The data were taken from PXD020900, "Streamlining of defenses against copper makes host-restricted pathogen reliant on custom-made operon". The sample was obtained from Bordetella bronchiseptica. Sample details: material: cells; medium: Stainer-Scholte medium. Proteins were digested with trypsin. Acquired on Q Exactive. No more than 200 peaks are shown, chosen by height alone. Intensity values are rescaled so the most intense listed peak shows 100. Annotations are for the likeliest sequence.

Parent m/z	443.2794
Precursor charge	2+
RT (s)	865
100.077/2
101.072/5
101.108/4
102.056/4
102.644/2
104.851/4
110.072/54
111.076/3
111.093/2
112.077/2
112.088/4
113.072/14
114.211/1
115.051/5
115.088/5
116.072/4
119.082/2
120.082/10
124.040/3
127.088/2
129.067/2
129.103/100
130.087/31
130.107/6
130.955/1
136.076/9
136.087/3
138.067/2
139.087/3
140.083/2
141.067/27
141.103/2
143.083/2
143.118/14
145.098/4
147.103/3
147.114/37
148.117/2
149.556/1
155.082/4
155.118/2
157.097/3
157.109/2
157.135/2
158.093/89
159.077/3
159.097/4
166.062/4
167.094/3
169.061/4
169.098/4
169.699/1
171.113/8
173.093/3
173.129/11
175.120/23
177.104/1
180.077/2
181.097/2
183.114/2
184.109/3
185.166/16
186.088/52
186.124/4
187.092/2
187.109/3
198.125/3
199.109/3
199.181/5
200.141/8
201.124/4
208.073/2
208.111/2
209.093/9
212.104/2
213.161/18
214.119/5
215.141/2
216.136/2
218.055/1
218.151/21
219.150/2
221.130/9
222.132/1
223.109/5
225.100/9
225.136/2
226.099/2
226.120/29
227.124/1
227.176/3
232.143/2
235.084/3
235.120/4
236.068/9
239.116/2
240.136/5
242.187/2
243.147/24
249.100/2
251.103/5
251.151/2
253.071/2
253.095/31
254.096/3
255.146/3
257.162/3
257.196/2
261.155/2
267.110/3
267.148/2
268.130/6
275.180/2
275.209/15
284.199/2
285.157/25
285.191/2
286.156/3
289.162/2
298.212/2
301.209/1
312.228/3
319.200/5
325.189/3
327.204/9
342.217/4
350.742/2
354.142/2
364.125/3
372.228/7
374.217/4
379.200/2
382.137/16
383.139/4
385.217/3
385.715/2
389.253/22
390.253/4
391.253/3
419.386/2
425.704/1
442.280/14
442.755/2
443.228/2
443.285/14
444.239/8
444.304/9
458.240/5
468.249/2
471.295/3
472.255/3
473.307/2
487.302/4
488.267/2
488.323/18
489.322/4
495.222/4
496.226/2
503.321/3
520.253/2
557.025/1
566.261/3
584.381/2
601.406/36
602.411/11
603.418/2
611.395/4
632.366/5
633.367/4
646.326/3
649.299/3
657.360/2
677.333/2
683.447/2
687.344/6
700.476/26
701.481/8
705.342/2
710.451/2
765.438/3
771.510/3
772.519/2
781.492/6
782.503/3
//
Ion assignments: 147.114: y1 +K, 275.209: y2 +K, 389.253: y3 +N, 488.323: y4 +V, 601.406: y5 +L, 301.209: y5++, 700.476: y6 +V, 350.742: y6++, 771.510: y7 +A, 186.088: b2 +NA, 285.157: b3 +V, 129.103: y1-H2O, 130.087: y1-NH3, 257.196: y2-H2O, 372.228: y3-NH3, 471.295: y4-NH3, 584.381: y5-NH3, 683.447: y6-NH3, 169.061: b2-NH3, 267.148: b3-H2O, 268.130: b3-NH3, 158.093: a2, 257.162: a3, 443.285: prec++, 284.199: int(AVL), 312.228: int(VLV), 327.204: int(LVN), 342.217: int(VNK), 101.108: imm(K), 130.107: y1-H2O isotope, 148.117: y1 isotope, 159.097: a2 isotope, 187.092: b2 isotope, 390.253: y3 isotope, 489.322: y4 isotope, 602.411: y5 isotope, 603.418: y5 2nd isotope, 701.481: y6 isotope, 772.519: y7 isotope
Sequence: NAVLVNKK - almost certain
Modifications: none | Elemental formula: C39H72N12O11 | Theoretical neutral mass: 884.5444 Da | Error: -0.1 ppm | Share of listed intensity explained: 44% | Bond coverage: 7 of 7 | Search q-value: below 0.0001 | Organism: Bordetella bronchiseptica | Neutral mass: 884.544 Da | Order taken from the database: none